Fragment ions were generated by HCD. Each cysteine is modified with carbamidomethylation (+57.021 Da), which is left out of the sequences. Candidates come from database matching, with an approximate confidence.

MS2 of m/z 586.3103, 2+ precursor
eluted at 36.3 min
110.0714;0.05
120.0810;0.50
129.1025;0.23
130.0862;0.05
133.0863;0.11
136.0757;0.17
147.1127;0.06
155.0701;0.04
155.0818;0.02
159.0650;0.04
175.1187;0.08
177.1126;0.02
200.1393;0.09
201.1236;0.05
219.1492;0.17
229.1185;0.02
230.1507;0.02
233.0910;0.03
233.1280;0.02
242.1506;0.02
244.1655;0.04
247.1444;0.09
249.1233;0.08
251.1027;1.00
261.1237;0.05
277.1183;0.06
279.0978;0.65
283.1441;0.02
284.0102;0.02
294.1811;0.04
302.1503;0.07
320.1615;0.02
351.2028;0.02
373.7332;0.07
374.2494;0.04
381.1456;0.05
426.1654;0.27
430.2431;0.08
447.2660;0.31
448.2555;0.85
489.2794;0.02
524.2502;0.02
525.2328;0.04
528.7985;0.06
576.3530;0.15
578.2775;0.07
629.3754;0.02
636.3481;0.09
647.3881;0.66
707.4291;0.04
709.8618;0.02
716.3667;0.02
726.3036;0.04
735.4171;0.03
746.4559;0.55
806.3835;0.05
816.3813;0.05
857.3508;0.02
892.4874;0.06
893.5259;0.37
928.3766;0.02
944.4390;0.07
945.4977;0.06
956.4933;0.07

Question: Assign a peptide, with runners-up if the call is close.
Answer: DYFVAKPGFK
Estimated probability: 99%

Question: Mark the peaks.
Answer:
imm. F: 120.0810
y1-H2O: 129.1025
y1-NH3: 130.0862
imm. Y: 136.0757
y1: 147.1127
internal-PG: 155.0818
internal-AK: 200.1393
internal-FV-CO: 219.1492
internal-FV: 247.1444
a2: 251.1027
b2: 279.0978
y2: 294.1811
internal-PGF: 302.1503
y3: 351.2028
y7 2+: 373.7332
b3: 426.1654
y4-H2O: 430.2431
y8 2+: 447.2660
y4: 448.2555
b4: 525.2328
y9 2+: 528.7985
y5: 576.3530
y6: 647.3881
y7: 746.4559
y8: 893.5259

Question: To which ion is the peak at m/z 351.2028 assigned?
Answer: m/z 351.2028: y3, the last 3 residues (GFK), charge 1+.

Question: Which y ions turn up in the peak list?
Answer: y1, y2, y3, y4, y5, y6, y7, y8 and y9.

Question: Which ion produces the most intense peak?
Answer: The ion observed at m/z 251.1027 is a2. It represents the first 2 residues (DY), charge 1+, minus CO.

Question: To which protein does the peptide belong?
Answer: Platelet-derived growth factor D (PDGFD, Q9GZP0), residues 155 to 164.